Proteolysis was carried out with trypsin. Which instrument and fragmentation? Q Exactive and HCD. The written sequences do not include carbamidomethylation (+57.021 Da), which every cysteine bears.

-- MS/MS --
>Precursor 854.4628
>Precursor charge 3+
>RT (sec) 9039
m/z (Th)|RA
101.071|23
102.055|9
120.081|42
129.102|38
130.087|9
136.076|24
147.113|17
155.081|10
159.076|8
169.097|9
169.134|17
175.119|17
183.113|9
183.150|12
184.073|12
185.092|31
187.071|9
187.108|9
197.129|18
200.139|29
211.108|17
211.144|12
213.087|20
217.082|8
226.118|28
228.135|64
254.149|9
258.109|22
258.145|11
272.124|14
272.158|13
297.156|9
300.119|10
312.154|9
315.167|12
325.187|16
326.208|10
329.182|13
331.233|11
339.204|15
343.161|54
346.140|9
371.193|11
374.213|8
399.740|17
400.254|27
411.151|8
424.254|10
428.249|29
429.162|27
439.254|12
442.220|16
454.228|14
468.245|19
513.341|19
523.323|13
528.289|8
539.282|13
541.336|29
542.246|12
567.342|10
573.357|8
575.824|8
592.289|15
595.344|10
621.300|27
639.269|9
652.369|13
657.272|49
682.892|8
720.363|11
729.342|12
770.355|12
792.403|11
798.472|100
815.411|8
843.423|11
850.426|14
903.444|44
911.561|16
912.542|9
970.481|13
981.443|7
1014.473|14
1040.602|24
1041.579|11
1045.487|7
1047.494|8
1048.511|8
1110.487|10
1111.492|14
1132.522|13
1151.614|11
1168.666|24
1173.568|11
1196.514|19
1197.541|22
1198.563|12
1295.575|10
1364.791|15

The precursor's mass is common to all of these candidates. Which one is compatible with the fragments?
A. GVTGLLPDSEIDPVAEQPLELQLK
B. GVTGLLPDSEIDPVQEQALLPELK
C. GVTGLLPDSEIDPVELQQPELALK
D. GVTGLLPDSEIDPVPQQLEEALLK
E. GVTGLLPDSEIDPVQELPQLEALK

E. For the b and y ions, the match counts are 8 for A, 10 for B, 12 for C, 9 for D and 14 for E.

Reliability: confident, 99%
Fragment assignments:
* 147.11 = y1
* 331.23 = y3
* 573.36 = y5
* 798.47 = y7
* 399.74 = y7^2
* 911.56 = y8
* 1040.60 = y9
* 1168.67 = y10
* 1364.79 = y12
* 682.89 = y12^2
* 258.15 = b3
* 315.17 = b4
* 428.25 = b5
* 541.34 = b6
* 130.09 = y1-NH3
* 1151.61 = y10-NH3
* 575.82 = y10-H2O^2
* 297.16 = b4-H2O
* 523.32 = b6-H2O
* 129.10 = a2
* 400.25 = a5
* 513.34 = a6
* 254.15 = internal TGL-H2O
* 272.16 = internal TGL
* 300.12 = internal PDS
* 312.15 = internal DPV
* 325.19 = internal PVQ
* 339.20 = internal LPQ
* 371.19 = internal QEL
* 429.16 = internal PDSE
* 439.25 = internal LLPD
* 454.23 = internal PVQE
* 468.25 = internal QELP
* 542.25 = internal PDSEI
* 657.27 = internal PDSEID
* 101.07 = imm. Q
* 102.06 = imm. E
Apparently also in the isolation window: NLDVPLLDGVVQVSSDDSIAM[+15.9949]AQR, charge 3, m/z 853.43; its peaks: y1 175.12, b2 228.14, b3 343.16, y3 374.21, b5 539.28, y5 592.29, b6 652.37, y7 792.40, y11 1196.51